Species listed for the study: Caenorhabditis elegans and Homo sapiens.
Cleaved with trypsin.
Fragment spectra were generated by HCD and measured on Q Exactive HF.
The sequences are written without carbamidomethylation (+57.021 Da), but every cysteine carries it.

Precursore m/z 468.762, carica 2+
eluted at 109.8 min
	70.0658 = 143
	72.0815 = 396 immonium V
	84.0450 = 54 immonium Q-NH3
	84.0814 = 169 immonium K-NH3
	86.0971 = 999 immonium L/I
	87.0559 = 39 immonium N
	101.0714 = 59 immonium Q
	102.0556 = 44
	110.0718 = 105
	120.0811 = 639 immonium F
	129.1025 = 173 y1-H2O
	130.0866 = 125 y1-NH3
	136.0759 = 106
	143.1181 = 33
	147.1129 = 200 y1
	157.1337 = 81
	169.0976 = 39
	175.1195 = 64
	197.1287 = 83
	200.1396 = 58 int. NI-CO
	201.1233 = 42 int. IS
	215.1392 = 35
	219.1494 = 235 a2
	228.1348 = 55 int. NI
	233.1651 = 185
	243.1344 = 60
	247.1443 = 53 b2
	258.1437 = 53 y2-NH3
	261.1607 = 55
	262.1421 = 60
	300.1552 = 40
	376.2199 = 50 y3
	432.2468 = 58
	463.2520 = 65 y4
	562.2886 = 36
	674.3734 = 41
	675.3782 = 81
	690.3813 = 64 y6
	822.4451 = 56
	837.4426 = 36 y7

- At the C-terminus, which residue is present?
  That is lysine (K).

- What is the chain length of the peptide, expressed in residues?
  Residue count: 8.

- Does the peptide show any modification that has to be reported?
  No, none.

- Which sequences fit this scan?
  VFNISTQK (0.98)

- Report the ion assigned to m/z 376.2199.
  m/z 376.2199 represents y3, namely the last 3 residues (TQK), charge 1+.

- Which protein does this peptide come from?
  Small ribosomal subunit protein eS4 (rps-4, Q9N3X2, Caenorhabditis elegans), residues 160 to 167.

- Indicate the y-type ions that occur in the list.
  y1, y3, y4, y6 and y7.